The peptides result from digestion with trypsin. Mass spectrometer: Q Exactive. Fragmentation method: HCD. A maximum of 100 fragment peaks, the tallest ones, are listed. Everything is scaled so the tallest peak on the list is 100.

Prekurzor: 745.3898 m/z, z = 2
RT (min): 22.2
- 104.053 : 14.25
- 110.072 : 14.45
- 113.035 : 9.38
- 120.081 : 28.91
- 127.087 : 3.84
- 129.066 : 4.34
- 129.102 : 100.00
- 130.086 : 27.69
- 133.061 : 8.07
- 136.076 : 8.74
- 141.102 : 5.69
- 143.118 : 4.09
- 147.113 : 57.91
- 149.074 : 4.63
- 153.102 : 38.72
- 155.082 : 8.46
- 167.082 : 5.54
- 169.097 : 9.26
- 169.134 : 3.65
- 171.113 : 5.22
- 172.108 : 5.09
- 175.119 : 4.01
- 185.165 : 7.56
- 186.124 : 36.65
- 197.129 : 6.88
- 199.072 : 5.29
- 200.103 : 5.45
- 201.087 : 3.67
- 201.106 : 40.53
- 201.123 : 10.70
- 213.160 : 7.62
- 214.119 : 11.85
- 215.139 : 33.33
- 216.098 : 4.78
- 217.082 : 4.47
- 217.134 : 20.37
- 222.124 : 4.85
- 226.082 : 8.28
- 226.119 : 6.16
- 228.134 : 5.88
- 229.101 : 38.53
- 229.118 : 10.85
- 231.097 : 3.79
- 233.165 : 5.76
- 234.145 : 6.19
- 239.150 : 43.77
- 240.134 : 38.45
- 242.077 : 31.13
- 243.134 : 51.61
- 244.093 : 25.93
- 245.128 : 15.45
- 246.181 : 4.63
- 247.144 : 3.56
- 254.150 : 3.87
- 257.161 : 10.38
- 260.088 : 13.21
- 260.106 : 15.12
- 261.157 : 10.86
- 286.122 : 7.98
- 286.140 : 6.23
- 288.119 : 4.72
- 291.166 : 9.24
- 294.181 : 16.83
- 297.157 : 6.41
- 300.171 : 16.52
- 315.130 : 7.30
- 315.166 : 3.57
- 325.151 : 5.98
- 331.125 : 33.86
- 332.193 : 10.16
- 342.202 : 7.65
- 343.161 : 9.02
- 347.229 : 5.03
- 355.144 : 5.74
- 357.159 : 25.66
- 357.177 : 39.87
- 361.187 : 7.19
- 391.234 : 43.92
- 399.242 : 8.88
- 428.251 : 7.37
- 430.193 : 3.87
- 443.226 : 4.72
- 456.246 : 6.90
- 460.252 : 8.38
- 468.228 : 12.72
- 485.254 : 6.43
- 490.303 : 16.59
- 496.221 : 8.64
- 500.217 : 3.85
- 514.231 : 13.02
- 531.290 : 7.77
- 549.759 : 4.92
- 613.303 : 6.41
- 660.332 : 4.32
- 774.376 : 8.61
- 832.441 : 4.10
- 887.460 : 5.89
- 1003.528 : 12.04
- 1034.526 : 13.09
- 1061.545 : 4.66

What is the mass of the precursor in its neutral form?
1488.765 Da [(m/z − 1.00728) × 2].

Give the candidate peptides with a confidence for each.
#1 IENVFINEAQANK | 99%

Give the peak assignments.
120.081 immonium F; 129.102 y1-H2O; 130.086 y1-NH3; 147.113 y1; 215.139 a2; 243.134 b2; 261.157 y2; 315.130 internal NEA; 315.166 y3-NH3; 325.151 internal ENV-H2O; 332.193 y3; 343.161 internal ENV; 357.177 b3; 361.187 internal NVF; 428.251 a4; 443.226 y4-NH3; 456.246 b4; 460.252 y4; 531.290 y5; 660.332 y6; 774.376 y7; 887.460 y8; 1034.526 y9